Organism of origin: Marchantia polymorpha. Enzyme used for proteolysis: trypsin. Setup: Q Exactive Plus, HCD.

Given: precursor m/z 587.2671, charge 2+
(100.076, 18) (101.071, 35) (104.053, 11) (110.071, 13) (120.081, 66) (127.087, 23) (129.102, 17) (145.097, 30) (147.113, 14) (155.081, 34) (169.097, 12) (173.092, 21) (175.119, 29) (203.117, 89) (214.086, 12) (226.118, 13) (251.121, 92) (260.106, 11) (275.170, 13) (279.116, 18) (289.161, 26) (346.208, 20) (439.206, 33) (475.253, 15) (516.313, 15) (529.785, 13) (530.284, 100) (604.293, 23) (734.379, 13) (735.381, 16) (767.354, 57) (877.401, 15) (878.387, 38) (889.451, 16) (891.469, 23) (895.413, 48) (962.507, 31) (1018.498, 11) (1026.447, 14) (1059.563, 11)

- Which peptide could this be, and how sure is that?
    FMQYEEAGAK (near certain, 99%)

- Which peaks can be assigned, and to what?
  Imm-Q = 101.07 | Imm-M = 104.05 | Imm-F = 120.08 | y1-18 = 129.10 | y1 = 147.11 | a2 = 251.12 | int(MQ) = 260.11 | y3 = 275.17 | b2 = 279.12 | y4 = 346.21 | y8-18^2 = 439.21 | y5 = 475.25 | y6 = 604.29 | y7 = 767.35 | y8-18 = 877.40 | y8-17 = 878.39 | y8 = 895.41 | y9 = 1026.45

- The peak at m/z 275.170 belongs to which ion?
  Identity of m/z 275.170: y3 - the last 3 residues (GAK), charge 1+.